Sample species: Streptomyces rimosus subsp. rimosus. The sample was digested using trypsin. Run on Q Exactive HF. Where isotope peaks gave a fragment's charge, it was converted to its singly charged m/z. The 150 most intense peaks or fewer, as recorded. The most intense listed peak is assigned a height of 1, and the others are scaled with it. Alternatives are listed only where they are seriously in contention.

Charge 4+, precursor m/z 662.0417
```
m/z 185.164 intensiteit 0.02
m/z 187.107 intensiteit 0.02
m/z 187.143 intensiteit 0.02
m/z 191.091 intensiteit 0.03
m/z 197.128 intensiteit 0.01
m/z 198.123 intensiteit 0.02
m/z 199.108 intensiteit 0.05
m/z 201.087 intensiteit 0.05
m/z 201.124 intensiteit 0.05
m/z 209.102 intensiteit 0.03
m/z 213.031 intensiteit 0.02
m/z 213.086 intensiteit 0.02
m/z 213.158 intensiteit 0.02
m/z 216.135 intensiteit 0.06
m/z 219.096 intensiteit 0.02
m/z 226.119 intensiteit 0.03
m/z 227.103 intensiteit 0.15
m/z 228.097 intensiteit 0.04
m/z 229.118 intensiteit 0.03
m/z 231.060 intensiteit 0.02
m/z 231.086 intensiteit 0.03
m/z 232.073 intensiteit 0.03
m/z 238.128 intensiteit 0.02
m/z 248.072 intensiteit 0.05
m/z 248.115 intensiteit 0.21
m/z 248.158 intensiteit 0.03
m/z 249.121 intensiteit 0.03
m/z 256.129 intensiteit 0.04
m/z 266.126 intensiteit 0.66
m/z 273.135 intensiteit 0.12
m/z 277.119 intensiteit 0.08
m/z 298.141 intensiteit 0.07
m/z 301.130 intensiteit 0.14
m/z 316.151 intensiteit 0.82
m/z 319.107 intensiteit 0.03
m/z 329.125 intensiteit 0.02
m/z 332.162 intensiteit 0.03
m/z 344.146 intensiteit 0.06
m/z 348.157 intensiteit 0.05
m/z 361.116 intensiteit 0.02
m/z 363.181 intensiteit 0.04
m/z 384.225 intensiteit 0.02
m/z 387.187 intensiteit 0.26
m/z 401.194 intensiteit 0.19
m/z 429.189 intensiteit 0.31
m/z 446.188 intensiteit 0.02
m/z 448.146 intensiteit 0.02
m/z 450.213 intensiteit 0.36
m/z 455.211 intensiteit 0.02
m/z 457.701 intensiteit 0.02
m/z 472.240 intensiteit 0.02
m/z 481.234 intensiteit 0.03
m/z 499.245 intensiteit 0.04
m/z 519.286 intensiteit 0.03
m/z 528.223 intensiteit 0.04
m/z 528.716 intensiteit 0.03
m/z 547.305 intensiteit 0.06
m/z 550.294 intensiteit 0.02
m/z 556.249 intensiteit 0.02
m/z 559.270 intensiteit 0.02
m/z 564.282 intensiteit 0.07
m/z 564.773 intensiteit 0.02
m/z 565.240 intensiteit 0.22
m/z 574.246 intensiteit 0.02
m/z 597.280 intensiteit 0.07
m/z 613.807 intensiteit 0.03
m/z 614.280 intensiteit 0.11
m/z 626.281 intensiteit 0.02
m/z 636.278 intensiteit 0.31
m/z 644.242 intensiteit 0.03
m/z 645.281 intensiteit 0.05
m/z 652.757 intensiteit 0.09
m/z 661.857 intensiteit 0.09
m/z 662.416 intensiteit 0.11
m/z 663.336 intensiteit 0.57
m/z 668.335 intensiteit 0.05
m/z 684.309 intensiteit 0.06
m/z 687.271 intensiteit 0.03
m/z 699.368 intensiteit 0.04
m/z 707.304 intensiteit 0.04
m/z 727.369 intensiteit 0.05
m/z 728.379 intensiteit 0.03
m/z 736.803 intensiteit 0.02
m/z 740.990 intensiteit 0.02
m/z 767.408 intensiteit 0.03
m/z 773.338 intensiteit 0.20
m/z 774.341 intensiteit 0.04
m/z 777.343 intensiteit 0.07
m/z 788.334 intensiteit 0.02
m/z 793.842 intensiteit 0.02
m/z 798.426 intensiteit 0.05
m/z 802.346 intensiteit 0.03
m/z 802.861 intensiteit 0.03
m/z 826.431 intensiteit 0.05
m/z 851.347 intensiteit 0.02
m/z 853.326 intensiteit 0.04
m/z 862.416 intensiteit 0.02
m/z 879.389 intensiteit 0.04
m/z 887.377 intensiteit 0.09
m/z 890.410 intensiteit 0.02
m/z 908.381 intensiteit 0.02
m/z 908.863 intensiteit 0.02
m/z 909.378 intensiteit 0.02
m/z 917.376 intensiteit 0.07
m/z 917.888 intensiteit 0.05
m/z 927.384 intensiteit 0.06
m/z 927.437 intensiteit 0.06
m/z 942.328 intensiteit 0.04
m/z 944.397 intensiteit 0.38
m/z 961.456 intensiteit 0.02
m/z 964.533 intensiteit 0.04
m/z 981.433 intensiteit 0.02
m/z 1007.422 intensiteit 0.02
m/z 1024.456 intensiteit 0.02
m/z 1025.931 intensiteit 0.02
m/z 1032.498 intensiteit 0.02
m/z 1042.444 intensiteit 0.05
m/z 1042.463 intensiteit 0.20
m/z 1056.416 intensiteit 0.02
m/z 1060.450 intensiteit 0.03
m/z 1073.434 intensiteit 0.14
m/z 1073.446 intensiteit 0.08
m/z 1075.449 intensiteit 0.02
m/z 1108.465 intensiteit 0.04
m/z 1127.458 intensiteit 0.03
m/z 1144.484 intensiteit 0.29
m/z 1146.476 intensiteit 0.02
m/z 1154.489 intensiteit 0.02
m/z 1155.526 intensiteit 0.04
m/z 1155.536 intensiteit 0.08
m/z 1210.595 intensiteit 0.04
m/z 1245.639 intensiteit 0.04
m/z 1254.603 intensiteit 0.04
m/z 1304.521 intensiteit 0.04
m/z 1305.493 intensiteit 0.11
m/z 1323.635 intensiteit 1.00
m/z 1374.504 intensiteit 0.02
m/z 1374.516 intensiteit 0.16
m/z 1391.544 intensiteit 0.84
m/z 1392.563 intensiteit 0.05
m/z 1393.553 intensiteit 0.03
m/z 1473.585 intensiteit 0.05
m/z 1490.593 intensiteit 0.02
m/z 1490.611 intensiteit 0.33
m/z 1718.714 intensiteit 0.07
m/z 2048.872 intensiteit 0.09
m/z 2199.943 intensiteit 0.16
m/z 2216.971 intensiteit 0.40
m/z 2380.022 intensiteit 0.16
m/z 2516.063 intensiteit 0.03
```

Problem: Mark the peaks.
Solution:
| m/z | ion |
|---|---|
| 185.164 | internal LV-CO |
| 187.107 | internal VS |
| 198.123 | internal SK-H2O |
| 201.087 | internal AE |
| 201.124 | internal DL-CO |
| 209.102 | internal AH |
| 213.158 | internal LV |
| 216.135 | internal SK |
| 229.118 | internal DL |
| 231.060 | internal DD |
| 232.073 | internal C[+57.0215]A |
| 238.128 | a3 |
| 248.072 | internal SC[+57.0215] |
| 248.115 | b3-H2O |
| 249.121 | b3-H2O 13C |
| 256.129 | internal PAS |
| 266.126 | b3 |
| 273.135 | internal HY-CO |
| 301.130 | internal HY |
| 319.107 | internal SC[+57.0215]A |
| 332.162 | internal YPA |
| 344.146 | internal DDL |
| 348.157 | b10+++ |
| 361.116 | internal C[+57.0215]AE |
| 363.181 | y3 |
| 384.225 | internal PASK |
| 401.194 | a4 |
| 429.189 | b4 |
| 446.188 | internal SKDD |
| 450.213 | y4 |
| 455.211 | b9-H2O++ |
| 472.240 | internal KDDL |
| 528.223 | y10-H2O++ |
| 528.716 | y10-NH3++ |
| 565.240 | y5 |
| 597.280 | b6 |
| 614.280 | internal PASKDD |
| 636.278 | y6 |
| 644.242 | y12-NH3++ |
| 652.757 | y12++ |
| 684.309 | b7 |
| 687.271 | y13-H2O++ |
| 707.304 | y20+++ |
| 736.803 | y14-H2O++ |
| 773.338 | y7 |
| 774.341 | y7 13C |
| 793.842 | y15-NH3++ |
| 802.346 | y15++ |
| 851.347 | y16-NH3++ |
| 887.377 | y8 |
| 908.381 | y17-H2O++ |
| 908.863 | y17-NH3++ |
| 917.376 | y17++ |
| 927.384 | y9-NH3 |
| 927.437 | b9 |
| 944.397 | y9 |
| 981.433 | y18++ |
| 1024.456 | b10-H2O |
| 1042.463 | b10 |
| 1056.416 | y10-NH3 |
| 1060.450 | y20++ |
| 1073.446 | y10 |
| 1127.458 | y11-NH3 |
| 1144.484 | y11 |
| 1155.536 | b11 |
| 1254.603 | b12 |
| 1304.521 | y12 |
| 1323.635 | b13-H2O |
| 1374.516 | y13-NH3 |
| 1391.544 | y13 |
| 1473.585 | y14-NH3 |
| 1490.611 | y14 |
| 1718.714 | y16 |
| 2048.872 | y19 |
| 2199.943 | y21-NH3 |
| 2216.971 | y21 |
| 2380.022 | y22 |

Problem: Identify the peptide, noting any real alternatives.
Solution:
1) GAHYPASKDDLVSC[+57.0215]AEGNHADSGMR: very high, 99%

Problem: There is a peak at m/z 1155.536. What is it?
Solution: m/z 1155.536, ion b11, the first 11 residues (GAHYPASKDDL), charge 1+.

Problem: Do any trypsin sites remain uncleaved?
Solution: The count is 1, after K8.